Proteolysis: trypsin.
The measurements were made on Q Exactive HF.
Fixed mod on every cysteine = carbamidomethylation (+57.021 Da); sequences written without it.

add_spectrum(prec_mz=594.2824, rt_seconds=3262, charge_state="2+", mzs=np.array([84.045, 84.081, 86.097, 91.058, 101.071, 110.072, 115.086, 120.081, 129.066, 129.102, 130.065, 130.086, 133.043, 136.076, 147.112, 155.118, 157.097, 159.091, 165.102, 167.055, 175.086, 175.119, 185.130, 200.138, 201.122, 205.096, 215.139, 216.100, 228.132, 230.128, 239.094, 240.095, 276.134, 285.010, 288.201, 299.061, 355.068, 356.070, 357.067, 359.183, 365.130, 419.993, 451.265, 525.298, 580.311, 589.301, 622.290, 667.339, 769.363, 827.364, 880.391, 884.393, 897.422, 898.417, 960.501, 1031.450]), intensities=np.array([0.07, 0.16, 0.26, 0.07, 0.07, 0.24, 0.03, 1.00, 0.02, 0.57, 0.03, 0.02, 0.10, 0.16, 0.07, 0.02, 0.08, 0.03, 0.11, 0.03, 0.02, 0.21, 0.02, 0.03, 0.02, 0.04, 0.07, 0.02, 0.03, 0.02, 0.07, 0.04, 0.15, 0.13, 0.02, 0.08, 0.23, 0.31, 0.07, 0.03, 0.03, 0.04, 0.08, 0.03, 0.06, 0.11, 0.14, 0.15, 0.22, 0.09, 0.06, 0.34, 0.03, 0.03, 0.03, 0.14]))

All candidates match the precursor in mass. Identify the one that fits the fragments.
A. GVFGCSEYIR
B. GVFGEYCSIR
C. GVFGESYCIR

(A)
Count the b and y ions that match: 9 for A, 6 for B and 6 for C.

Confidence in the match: almost certain, 99%
Annotated peaks:
E-H2O immonium: 84.045
L/I immonium: 86.097
F immonium: 120.081
a2: 129.102
C(cam) immonium: 133.043
Y immonium: 136.076
b2: 157.097
y1: 175.119
int FG: 205.096
y2: 288.201
int FGC: 365.130
y3: 451.265
y4: 580.311
y5: 667.339
y6: 827.364
y7: 884.393
y8: 1031.450